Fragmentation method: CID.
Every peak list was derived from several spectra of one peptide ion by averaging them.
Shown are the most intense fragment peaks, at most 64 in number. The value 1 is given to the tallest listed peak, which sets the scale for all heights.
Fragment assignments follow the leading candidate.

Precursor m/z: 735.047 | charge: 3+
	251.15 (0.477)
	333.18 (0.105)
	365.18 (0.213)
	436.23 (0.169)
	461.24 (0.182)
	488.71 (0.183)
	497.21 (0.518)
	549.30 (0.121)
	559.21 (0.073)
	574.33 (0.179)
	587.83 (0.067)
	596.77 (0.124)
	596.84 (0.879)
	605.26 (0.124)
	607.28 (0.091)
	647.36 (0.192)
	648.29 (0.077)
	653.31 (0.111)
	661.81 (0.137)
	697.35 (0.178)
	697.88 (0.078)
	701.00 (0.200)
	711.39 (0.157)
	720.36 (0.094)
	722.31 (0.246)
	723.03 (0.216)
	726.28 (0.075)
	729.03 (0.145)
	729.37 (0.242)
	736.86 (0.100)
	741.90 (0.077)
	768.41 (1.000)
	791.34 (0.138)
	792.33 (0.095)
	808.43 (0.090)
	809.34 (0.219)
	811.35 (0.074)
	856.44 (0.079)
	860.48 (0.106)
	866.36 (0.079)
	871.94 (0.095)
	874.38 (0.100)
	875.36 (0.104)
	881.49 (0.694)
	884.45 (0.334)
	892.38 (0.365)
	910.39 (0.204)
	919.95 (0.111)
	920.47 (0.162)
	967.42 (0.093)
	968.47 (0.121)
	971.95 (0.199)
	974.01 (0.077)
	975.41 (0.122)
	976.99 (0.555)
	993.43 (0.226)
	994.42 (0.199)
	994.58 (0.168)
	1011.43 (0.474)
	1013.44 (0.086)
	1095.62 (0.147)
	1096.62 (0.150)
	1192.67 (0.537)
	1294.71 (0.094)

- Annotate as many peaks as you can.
  333.18  y2 +WK
461.24  y4 +GA
574.33  y5 +L
711.39  y6 +H
768.41  y7 +G
881.49  y8 +L
994.58  y9 +L
1095.62  y10 +T
1192.67  y11 +P
596.84  y11^2
647.36  y12^2 +T
697.88  y13^2 +T
884.45  y18^2
919.95  y19^2 +A
976.99  y20^2 +N
697.35  y21^3 +H
251.15  b2 +LH
365.18  b3 +N
436.23  b4 +A
607.28  b7 +GGG
722.31  b8 +D
809.34  b9 +S
910.39  b10 +T
1011.43  b11 +T
605.26  b13^2 +PT
661.81  b14^2 +L
871.94  b18^2
587.83  y11-H2O^2
968.47  y20-NH3^2
791.34  b9-H2O
792.33  b9-NH3
892.38  b10-H2O
993.43  b11-H2O
994.42  b11-NH3
497.21  b11-H2O^2
596.77  b13-NH3^2
653.31  b14-NH3^2
729.03  precursor-H2O^3
729.37  precursor-NH3^3
920.47  y19^2 iso1
1096.62  y10 iso1

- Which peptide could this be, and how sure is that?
  LHNAGGGDSTTPTLLGHLGAWK
Chance of being right: 99%